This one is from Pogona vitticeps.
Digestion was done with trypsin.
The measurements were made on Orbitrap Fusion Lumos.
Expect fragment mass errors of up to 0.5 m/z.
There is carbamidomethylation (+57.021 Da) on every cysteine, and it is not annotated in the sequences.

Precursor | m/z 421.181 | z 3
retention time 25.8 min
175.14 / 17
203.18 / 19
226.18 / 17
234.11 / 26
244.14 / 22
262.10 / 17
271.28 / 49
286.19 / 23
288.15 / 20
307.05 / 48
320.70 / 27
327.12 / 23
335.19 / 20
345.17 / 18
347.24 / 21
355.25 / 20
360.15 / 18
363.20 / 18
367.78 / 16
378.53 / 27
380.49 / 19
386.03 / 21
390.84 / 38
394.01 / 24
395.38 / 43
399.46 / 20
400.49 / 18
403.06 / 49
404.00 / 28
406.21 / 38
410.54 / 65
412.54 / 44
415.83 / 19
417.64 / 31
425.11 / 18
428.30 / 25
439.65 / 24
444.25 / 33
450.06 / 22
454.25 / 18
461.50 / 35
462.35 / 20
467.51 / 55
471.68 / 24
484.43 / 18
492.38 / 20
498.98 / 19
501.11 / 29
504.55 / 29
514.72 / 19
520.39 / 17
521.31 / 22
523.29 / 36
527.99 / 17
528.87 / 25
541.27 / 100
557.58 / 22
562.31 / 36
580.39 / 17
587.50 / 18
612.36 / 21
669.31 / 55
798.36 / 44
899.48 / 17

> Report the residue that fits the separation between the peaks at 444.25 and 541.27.
The step is 97.02; proline (P) has residue mass 97.05 and matches it.

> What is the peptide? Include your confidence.
  CTTTEGAPHCK - near certain, 99%

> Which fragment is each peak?
y3 +HCK	444.25
y4 +P	541.27
y4²⁺	271.28
y5 +A	612.36
y6 +G	669.31
y7 +E	798.36
y8 +T	899.48
b2 +CT	262.10
b3 +T	363.20
y4-H2O	523.29
b3-H2O	345.17
b5-H2O²⁺	288.15
a2	234.11
y2 or y5²⁺	307.05
a3 or y6²⁺	335.19

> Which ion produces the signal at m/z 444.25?
mz=444.25; ion=y3; description=the last 3 residues (HCK), charge 1+